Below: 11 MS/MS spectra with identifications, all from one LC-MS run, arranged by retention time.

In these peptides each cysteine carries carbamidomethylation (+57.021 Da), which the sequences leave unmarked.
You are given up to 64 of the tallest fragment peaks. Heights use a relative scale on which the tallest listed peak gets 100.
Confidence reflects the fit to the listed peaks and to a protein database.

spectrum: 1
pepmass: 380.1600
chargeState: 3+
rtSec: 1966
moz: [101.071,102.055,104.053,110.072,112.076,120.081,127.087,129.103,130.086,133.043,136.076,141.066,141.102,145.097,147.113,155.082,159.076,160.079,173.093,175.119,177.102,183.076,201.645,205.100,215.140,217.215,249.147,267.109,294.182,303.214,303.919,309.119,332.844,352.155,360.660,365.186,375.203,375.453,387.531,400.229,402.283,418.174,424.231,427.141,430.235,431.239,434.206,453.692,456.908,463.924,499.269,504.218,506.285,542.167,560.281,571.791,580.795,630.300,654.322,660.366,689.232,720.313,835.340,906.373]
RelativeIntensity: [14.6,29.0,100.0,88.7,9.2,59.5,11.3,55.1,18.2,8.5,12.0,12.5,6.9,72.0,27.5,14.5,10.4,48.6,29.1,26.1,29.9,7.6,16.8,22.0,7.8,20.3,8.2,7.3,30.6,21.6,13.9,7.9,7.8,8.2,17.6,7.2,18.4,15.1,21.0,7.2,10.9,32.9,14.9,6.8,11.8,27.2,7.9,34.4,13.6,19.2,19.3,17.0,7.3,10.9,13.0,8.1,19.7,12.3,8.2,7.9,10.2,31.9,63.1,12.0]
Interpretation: MTADCEHFK
Probability: 0.99
Formula: C47H71N13O16S2; From protein: Beta-1,3-galactosyl-O-glycosyl-glycoprotein beta-1,6-N-acetylglucosaminyltransferase 3 (Gcnt3, Q5JCT0)
Peaks accounted for: 147.113 [y1]; 294.182 [y2]; 431.239 [y3]; 560.281 [y4]; 720.313 [y5]; 360.660 [y5^2]; 835.340 [y6]; 418.174 [y6^2]; 906.373 [y7]; 453.692 [y7^2]; 504.218 [y8^2]; 129.103 [y1-18]; 130.086 [y1-17]; 205.100 [a2]; 145.097 [internal TA-28]; 155.082 [internal TA-18]; 173.093 [internal TA]; 267.109 [internal EH]; 427.141 [internal CEH]; 542.167 [internal DCEH]; 102.055 [immonium E]; 104.053 [immonium M]; 110.072 [immonium H]; 120.081 [immonium F]; 133.043 [immonium C(cam)]

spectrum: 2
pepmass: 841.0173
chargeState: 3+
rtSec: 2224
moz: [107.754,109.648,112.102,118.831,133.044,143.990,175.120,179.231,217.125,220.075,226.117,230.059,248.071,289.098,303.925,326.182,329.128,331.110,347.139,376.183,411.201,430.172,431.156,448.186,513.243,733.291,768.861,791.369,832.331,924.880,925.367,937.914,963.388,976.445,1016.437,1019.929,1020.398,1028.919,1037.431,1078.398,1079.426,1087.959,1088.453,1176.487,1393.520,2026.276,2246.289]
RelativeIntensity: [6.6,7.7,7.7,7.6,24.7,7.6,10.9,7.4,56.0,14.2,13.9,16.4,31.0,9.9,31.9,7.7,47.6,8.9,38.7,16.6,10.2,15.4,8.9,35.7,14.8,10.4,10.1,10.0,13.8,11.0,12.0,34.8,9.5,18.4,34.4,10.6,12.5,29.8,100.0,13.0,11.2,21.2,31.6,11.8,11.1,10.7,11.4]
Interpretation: CSVTPQGQAQCQCPENYHGDGK
Probability: 0.90
Formula: C100H153N33O38S3; From protein: Stabilin-1 (Stab1, Q8R4Y4)
Peaks accounted for: 376.183 [y4]; 513.243 [y5]; 1016.437 [y9]; 1176.487 [y10]; 832.331 [y14^2]; 924.880 [y16^2]; 1037.431 [y18^2]; 1087.959 [y19^2]; 248.071 [b2]; 347.139 [b3]; 448.186 [b4]; 1028.919 [y18-17^2]; 1079.426 [y19-17^2]; 230.059 [b2-18]; 329.128 [b3-18]; 430.172 [b4-18]; 133.044 [a1]; 220.075 [a2]; 226.117 [internal PQ]; 289.098 [internal QC]; 411.201 [internal PQGQ]; 1088.453 [y19^2 isotope]

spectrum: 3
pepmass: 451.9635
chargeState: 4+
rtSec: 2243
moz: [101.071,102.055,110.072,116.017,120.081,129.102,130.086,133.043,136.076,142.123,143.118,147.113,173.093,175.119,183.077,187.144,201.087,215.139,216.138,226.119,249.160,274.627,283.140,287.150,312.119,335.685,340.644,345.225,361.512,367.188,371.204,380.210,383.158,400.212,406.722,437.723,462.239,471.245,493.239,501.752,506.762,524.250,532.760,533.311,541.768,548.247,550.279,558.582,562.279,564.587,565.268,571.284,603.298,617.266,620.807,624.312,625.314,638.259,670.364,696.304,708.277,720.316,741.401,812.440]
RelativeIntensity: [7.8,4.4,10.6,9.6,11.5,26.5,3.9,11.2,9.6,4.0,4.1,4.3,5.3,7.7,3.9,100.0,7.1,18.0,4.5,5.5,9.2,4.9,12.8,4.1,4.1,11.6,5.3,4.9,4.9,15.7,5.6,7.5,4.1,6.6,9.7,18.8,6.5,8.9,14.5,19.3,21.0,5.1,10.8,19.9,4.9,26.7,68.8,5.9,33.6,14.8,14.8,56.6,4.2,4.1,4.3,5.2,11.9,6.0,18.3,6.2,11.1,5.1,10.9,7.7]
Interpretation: LGDKVQFCHTDDNQK
Probability: 0.90
Formula: C75H117N23O27S; From protein: Desmocollin-2 (Dsc2, P55292)
Peaks accounted for: 147.113 [y1]; 720.316 [y6]; 696.304 [y11^2]; 564.587 [y14^3]; 129.102 [y1-18]; 130.086 [y1-17]; 371.204 [y3-18]; 638.259 [y10-17^2]; 143.118 [a2]; 101.071 [immonium Q]; 110.072 [immonium H]; 120.081 [immonium F]; 133.043 [immonium C(cam)]

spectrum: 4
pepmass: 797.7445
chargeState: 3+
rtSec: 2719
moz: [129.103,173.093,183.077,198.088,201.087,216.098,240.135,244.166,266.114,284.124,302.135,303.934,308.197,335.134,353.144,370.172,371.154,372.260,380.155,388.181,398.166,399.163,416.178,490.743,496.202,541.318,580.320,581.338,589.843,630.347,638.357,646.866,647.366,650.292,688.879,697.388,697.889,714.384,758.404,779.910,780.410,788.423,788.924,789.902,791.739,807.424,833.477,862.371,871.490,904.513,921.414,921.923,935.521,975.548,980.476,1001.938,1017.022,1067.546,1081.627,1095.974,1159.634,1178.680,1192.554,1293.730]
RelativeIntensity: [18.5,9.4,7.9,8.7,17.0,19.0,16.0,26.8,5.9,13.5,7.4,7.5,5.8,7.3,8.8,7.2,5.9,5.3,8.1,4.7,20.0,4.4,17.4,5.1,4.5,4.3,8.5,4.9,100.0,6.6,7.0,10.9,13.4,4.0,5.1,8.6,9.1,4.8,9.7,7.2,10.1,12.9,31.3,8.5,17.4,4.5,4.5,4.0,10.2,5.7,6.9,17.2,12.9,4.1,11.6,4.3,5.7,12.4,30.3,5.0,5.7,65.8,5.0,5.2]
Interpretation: EKTGQEYKPGNPSAAAVQTVSTK
Probability: 0.90
Formula: C102H167N29O37; From protein: Bifunctional glutamate/proline--tRNA ligase (Eprs1, Q8CGC7)
Peaks accounted for: 833.477 [y8]; 904.513 [y9]; 975.548 [y10]; 1159.634 [y12]; 580.320 [y12^2]; 714.384 [y15^2]; 1017.022 [y20^2]; 1067.546 [y21^2]; 129.103 [y1-18]; 240.135 [b2-18]; 791.739 [precursor-18^3]
Likely also present: EATNPPIIQEEKPK, charge 2, m/z 797.43; its peaks: 201.087 [b2]; 244.166 [y2]; 302.135 [b3]; 372.260 [y3]; 416.178 [b4]; 630.347 [y5]; 758.404 [y6]; 871.490 [y7]; 1081.627 [y9]; 1178.680 [y10]

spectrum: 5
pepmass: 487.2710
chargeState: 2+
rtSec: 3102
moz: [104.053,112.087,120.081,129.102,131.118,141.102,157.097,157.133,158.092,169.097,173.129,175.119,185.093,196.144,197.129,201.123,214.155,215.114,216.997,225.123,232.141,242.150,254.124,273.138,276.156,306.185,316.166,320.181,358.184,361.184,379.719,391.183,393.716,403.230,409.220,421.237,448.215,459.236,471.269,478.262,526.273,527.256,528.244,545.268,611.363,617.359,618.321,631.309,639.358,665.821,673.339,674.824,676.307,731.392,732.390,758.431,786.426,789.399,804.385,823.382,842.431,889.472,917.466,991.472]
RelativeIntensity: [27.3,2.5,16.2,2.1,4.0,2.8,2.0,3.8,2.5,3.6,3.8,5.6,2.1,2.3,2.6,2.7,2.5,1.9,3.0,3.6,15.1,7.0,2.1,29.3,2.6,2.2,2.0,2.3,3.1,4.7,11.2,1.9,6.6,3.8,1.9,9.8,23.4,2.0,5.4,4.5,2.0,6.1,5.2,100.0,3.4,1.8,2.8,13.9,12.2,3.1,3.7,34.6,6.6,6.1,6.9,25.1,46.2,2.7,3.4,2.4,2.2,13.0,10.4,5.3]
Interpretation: QLDTIVER
Probability: 0.90
Formula: C41H72N12O15; From protein: Collagen alpha-4(VI) chain (Col6a4, A2AX52)
Peaks accounted for: 175.119 [y1]; 403.230 [y3]; 617.359 [y5]; 732.390 [y6]; 242.150 [b2]; 158.092 [y1-17]; 358.184 [y6-17^2]; 225.123 [b2-17]; 214.155 [a2]; 478.262 [precursor-18^2]; 112.087 [immonium R-17]
Likely also present: LSNRPAFMPSEGR, charge 3, m/z 487.91; its peaks: 201.123 [b2]; 232.141 [y2]; 361.184 [y3]; 448.215 [y4]; 471.269 [b4]; 545.268 [y5]; 639.358 [b6]; 676.307 [y6]; 786.426 [b7]; 823.382 [y7]; 917.466 [b8]; 991.472 [y9]

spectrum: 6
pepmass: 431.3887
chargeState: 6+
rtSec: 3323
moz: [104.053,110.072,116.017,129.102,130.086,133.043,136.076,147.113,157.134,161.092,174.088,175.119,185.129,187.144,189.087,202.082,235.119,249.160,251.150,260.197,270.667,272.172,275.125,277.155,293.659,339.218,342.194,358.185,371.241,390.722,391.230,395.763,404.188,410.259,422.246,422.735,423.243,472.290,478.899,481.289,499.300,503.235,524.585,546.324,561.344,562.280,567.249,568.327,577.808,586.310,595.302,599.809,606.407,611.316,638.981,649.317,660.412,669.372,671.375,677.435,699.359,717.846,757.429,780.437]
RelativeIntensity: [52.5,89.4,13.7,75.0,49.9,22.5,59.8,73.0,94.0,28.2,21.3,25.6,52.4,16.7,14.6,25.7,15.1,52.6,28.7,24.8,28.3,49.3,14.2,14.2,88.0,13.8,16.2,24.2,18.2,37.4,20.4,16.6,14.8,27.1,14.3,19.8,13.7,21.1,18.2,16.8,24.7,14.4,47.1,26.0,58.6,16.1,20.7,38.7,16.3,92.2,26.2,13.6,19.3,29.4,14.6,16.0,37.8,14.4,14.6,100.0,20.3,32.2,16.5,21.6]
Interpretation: TSNRPLMVIHHLDECPHSQALK
Probability: 0.99
Formula: C110H179N35O33S2; From protein: Anterior gradient protein 2 homolog (Agr2, O88312)
Peaks accounted for: 147.113 [y1]; 260.197 [y2]; 546.324 [y5]; 342.194 [y6^2]; 780.437 [y7]; 390.722 [y7^2]; 649.317 [y11^2]; 717.846 [y12^2]; 478.899 [y12^3]; 524.585 [y13^3]; 562.280 [y14^3]; 595.302 [y15^3]; 638.981 [y16^3]; 189.087 [b2]; 669.372 [b6]; 129.102 [y1-18]; 130.086 [y1-17]; 161.092 [a2]; 358.185 [internal SNR]; 481.289 [internal NRPL]; 503.235 [internal HHLD]; 104.053 [immonium M]; 110.072 [immonium H]; 133.043 [immonium C(cam)]

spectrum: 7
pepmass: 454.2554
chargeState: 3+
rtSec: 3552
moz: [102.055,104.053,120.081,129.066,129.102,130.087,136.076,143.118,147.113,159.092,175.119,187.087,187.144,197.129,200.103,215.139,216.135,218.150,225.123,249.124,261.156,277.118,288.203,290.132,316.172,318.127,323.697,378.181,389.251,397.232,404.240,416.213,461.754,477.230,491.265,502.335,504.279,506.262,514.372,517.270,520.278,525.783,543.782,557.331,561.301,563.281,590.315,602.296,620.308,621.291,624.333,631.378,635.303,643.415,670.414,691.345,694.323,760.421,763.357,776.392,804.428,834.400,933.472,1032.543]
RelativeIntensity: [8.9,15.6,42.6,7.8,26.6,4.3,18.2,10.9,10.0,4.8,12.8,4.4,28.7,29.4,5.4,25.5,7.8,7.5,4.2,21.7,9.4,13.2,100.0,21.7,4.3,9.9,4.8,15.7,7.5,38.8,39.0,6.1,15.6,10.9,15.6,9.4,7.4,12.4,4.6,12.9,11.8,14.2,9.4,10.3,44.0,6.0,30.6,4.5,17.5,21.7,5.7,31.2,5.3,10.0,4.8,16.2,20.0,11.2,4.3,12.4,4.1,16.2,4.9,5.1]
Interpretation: LSKVELAEICAK
Probability: 0.90
Formula: C59H105N15O19S; From protein: N-acetylgalactosamine kinase (Galk2, Q68FH4)
Peaks accounted for: 147.113 [y1]; 218.150 [y2]; 378.181 [y3]; 491.265 [y4]; 620.308 [y5]; 691.345 [y6]; 804.428 [y7]; 933.472 [y8]; 1032.543 [y9]; 624.333 [y11^2]; 557.331 [b5]; 670.414 [b6]; 129.102 [y1-18]; 130.087 [y1-17]; 602.296 [y5-18]; 102.055 [immonium E]

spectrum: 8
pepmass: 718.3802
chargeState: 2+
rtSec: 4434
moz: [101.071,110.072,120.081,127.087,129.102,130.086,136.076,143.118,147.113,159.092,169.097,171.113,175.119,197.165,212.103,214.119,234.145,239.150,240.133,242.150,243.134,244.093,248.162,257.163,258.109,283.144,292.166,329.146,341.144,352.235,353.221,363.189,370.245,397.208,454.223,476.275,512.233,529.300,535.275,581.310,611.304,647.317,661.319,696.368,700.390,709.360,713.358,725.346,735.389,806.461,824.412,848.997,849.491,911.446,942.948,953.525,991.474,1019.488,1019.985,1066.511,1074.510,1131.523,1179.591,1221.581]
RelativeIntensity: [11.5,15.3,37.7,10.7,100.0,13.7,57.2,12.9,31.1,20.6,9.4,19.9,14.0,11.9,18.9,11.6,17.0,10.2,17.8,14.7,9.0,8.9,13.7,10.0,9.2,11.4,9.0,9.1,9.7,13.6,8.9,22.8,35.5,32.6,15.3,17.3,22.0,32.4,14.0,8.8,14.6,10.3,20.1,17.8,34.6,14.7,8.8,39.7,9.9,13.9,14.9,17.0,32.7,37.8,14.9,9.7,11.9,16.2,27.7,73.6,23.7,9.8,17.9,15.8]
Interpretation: KQIPCMVSMLTK
Probability: 0.90
Formula: C61H110N16O17S3; From protein: Caspase-7 (Casp7, P97864)
Peaks accounted for: 147.113 [y1]; 248.162 [y2]; 1066.511 [y9]; 1179.591 [y10]; 257.163 [b2]; 370.245 [b3]; 129.102 [y1-18]; 130.086 [y1-17]; 239.150 [b2-18]; 240.133 [b2-17]; 352.235 [b3-18]; 353.221 [b3-17]; 101.071 [immonium Q]
Likely also present: LGPNEQYKFYSVNVDYSK, charge 3, m/z 717.69; its peaks: 171.113 [b2]; 234.145 [y2]; 397.208 [y3]; 512.233 [y4]; 611.304 [y5]; 725.346 [y6]; 824.412 [y7]; 911.446 [y8]; 1074.510 [y9]; 1221.581 [y10]

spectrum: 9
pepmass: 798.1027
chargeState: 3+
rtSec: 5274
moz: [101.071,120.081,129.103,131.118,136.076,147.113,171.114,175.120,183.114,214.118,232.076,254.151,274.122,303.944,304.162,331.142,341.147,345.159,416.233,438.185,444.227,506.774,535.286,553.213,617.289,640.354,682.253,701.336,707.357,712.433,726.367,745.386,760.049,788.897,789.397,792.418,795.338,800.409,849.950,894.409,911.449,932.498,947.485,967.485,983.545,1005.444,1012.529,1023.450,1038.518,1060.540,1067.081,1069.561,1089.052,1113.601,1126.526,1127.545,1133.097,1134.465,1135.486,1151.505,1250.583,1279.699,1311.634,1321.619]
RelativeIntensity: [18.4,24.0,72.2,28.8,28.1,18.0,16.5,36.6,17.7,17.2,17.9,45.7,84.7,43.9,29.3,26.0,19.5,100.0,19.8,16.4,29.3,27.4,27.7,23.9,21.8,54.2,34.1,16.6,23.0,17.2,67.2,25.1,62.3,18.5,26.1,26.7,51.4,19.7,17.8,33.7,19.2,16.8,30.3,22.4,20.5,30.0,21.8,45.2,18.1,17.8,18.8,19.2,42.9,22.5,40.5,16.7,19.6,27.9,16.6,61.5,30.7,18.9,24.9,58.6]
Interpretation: KMGLVDQLVEPLGPGIKSPEER
Probability: 0.90
Formula: C105H178N28O33S; From protein: Trifunctional enzyme subunit alpha, mitochondrial (Hadha, Q8BMS1)
Peaks accounted for: 175.120 [y1]; 304.162 [y2]; 617.289 [y5]; 745.386 [y6]; 506.774 [y9^2]; 1069.561 [y10]; 535.286 [y10^2]; 1279.699 [y12]; 640.354 [y12^2]; 932.498 [y17^2]; 1067.081 [y20^2]; 1113.601 [b10]; 792.418 [precursor-17^3]; 101.071 [immonium Q]

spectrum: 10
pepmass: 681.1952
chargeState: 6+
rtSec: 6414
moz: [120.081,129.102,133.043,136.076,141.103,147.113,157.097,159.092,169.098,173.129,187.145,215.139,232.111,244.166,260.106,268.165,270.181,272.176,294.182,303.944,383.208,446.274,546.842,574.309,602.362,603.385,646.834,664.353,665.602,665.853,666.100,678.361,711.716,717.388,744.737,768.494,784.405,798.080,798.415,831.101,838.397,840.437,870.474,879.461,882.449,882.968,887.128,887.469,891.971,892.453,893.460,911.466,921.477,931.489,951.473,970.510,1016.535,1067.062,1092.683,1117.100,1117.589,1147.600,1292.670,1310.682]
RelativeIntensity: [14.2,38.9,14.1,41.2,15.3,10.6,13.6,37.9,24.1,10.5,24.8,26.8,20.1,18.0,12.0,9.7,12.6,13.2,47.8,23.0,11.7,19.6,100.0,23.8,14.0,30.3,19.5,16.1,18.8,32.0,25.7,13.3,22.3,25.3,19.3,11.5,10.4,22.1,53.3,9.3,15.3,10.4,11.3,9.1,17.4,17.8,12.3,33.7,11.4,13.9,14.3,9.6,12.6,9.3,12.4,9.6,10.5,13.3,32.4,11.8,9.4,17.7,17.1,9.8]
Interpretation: ITWLAESTHALSIPAVCVTYEHLITKPVLGKDEDFK
Probability: 0.90
Formula: C187H293N45O55S; From protein: Bifunctional glutamate/proline--tRNA ligase (Eprs1, Q8CGC7)
Peaks accounted for: 147.113 [y1]; 294.182 [y2]; 838.397 [y7]; 951.473 [y8]; 1147.600 [y10]; 574.309 [y10^2]; 383.208 [y10^3]; 870.474 [y15^2]; 1016.535 [y17^2]; 1067.062 [y18^2]; 711.716 [y18^3]; 744.737 [y19^3]; 798.080 [y20^3]; 831.101 [y21^3]; 887.128 [y23^3]; 215.139 [b2]; 1310.682 [b12]; 129.102 [y1-18]; 1292.670 [b12-18]; 646.834 [b12-18^2]; 187.145 [a2]; 678.361 [precursor-17^6]; 268.165 [internal PAV]; 270.181 [internal VLG]; 120.081 [immonium F]; 133.043 [immonium C(cam)]; 136.076 [immonium Y]; 159.092 [immonium W]; 798.415 [y20^3 isotope]; 887.469 [y23^3 isotope]

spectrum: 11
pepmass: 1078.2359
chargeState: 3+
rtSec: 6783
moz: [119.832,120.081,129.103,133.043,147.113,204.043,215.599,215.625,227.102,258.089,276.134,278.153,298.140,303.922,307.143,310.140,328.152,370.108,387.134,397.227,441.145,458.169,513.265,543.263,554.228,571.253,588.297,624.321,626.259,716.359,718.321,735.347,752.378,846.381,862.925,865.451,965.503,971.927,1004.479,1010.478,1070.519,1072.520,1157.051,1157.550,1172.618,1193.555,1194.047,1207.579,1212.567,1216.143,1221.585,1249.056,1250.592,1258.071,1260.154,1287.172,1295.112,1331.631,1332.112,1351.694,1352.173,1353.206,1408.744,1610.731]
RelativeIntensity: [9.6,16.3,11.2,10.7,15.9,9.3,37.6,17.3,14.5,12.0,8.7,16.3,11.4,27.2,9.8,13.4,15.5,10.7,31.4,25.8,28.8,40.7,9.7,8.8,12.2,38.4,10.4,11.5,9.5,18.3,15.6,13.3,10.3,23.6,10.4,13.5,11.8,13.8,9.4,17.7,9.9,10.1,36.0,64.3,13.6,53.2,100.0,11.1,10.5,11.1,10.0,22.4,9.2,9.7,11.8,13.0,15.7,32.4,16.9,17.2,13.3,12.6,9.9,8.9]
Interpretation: TTSQLEAASPLAKPLPMEQFQVIQGFICK
Probability: 0.90
Formula: C145H234N36O43S2; From protein: Paladin (Pald1, P70261)
Peaks accounted for: 147.113 [y1]; 307.143 [y2]; 624.321 [y5]; 752.378 [y6]; 865.451 [y7]; 862.925 [y14^2]; 1172.618 [y20^2]; 1216.143 [y21^2]; 1287.172 [y23^2]; 1351.694 [y24^2]; 129.103 [y1-18]; 735.347 [y6-17]; 513.265 [b5-18]; 120.081 [immonium F]; 133.043 [immonium C(cam)]

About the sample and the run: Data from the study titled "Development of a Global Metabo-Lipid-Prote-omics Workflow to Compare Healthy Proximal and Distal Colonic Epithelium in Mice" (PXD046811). Sample: Mus musculus. The sample: genotype: wild type; health: healthy. The proteins underwent trypsin digestion. Note that the data were acquired on Q Exactive HF-X with HCD fragmentation.